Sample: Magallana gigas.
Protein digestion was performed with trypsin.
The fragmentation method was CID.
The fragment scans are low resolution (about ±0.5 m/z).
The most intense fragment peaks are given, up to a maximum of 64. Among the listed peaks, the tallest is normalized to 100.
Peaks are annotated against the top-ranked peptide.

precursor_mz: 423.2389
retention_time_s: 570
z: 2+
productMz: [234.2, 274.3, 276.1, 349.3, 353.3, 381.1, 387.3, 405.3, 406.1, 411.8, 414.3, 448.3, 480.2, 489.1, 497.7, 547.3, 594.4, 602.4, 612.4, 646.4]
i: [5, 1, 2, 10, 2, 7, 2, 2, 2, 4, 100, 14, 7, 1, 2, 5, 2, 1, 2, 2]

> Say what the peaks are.
234.2,y2
349.3,y3
448.3,y4
547.3,y5
612.4,b6
594.4,b6-H2O
414.3,precursor-H2O²⁺

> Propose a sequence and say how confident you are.
QAVVVDSK
Confidence: confident
Other contenders: none

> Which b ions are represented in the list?
b6.

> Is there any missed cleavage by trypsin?
Count: 0.

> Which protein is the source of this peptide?
Fibrillin-3 (CGI_10006796, K1P8T7), residues 1321 to 1328 (shared; other genes: 13).